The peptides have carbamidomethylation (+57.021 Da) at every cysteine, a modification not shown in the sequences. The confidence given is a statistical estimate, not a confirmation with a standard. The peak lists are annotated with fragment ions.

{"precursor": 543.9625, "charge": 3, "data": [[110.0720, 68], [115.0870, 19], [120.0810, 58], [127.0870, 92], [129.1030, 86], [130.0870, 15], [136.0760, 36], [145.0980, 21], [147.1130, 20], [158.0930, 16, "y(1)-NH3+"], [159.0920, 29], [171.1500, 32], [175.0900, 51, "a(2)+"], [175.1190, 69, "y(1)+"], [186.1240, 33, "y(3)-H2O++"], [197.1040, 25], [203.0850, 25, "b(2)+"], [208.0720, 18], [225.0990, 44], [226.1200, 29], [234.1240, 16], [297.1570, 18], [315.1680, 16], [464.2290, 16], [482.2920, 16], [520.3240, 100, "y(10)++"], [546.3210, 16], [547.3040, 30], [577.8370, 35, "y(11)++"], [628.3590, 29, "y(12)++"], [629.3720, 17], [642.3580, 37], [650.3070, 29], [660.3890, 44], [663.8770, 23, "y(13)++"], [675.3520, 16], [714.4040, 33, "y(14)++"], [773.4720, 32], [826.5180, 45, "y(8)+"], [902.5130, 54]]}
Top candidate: AMTATN(+0.98)GRPILGGTLR
Confidence: 0.90
PTMs: deamidation on N6; Molecular formula: C68H120N22O22S; Calculated monoisotopic mass: 1628.8668 Da; Error: -0.7 ppm; Matched intensity: 33%; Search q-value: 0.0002; Protein match: RRM domain-containing protein (NCU00707, Q7SET9); Position in protein: 227-242; Organism: Neurospora crassa; Residues the ladder does not order: A1-M2, G7-R8, P9-L15

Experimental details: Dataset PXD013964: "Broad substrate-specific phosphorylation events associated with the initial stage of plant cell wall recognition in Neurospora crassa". Sample species: Neurospora crassa. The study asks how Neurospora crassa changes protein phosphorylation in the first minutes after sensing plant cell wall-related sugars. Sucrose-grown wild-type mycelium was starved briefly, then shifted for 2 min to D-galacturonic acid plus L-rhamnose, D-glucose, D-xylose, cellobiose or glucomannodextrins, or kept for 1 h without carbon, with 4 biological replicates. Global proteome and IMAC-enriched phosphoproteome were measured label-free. Recorded for this sample: strain: FGSC 2489; genotype: wild type; medium: Vogel's salts, pre-grown on 2% sucrose; treatment: D-galacturonic acid + L-rhamnose; dose: 1 mM each; time: 2 minute. The protease used was trypsin. Instrument | Q Exactive.